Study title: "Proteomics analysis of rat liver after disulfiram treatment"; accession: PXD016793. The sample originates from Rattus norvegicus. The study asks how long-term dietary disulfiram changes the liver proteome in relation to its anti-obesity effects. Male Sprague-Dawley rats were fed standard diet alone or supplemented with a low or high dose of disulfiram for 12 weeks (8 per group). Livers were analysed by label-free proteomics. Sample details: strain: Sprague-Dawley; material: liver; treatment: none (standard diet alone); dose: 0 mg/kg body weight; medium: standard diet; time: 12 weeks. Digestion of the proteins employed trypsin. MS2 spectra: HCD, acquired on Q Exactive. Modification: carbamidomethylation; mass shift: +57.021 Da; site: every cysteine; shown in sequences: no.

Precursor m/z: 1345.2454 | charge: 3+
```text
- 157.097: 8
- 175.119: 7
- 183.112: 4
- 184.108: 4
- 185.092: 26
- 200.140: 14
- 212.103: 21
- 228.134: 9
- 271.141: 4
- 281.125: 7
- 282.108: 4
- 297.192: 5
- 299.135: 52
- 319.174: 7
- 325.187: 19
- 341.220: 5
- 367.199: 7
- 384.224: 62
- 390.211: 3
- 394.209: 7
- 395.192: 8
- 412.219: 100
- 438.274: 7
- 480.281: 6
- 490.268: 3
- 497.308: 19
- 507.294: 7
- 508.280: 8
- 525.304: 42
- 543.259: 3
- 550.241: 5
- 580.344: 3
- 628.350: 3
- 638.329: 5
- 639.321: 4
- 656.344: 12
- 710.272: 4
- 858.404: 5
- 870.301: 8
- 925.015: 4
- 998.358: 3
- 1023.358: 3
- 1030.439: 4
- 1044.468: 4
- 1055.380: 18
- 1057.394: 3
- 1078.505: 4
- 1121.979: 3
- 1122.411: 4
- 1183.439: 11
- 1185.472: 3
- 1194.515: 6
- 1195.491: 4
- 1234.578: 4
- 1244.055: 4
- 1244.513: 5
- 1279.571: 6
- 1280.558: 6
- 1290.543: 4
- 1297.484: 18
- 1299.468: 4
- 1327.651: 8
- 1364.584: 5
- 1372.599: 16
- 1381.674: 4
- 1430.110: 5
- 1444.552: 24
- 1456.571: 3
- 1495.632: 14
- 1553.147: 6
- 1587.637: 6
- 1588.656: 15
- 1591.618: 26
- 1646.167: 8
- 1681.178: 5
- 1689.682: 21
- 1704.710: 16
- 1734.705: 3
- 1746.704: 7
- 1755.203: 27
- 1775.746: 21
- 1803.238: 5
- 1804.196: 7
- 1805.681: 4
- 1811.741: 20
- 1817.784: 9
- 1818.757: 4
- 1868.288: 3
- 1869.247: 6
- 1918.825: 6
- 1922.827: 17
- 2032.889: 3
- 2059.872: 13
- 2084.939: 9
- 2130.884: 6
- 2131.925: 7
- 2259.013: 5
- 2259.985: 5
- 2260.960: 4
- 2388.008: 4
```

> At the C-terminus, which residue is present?
Arginine, R.

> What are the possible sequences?
SPNIIMSDADMDWAVEQAHFALFFNQGQCCCAGSR - 99%

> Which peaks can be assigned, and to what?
{"a2": 157.097, "y1": 175.119, "int PN-CO": 184.108, "b2": 185.092, "int NI-CO": 200.140, "int PN": 212.103, "int NI": 228.134, "a3": 271.141, "b3-H2O": 281.125, "b3-NH3": 282.108, "b3": 299.135, "y3": 319.174, "int PNI": 325.187, "int NII": 341.220, "a4": 384.224, "y4": 390.211, "b4-H2O": 394.209, "b4-NH3": 395.192, "b4": 412.219, "int PNII": 438.274, "a5": 497.308, "b5-H2O": 507.294, "b5-NH3": 508.280, "b5": 525.304, "y5": 550.241, "a6": 628.350, "b6-H2O": 638.329, "b6-NH3": 639.321, "b6": 656.344, "y6": 710.272, "b8": 858.404, "y7": 870.301, "y8": 998.358, "y17++": 1030.439, "b10": 1044.468, "y9": 1055.380, "y10": 1183.439, "y20++": 1194.515, "y21++": 1244.055, "y22++": 1279.571, "b12": 1290.543, "y11": 1297.484, "y23++": 1372.599, "y24++": 1430.110, "y12": 1444.552, "y25++": 1495.632, "y26++": 1553.147, "y27++": 1588.656, "y13": 1591.618, "y28++": 1646.167, "y29-NH3++": 1681.178, "y29++": 1689.682, "y14": 1704.710, "y30-NH3++": 1746.704, "y30++": 1755.203, "b16": 1775.746, "y31-NH3++": 1803.238, "y31++": 1811.741, "y32++": 1868.288, "y16": 1922.827, "y17": 2059.872, "y18": 2130.884, "y20": 2388.008}

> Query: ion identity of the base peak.
That peak, m/z 412.219, is b4: the first 4 residues (SPNI), charge 1+.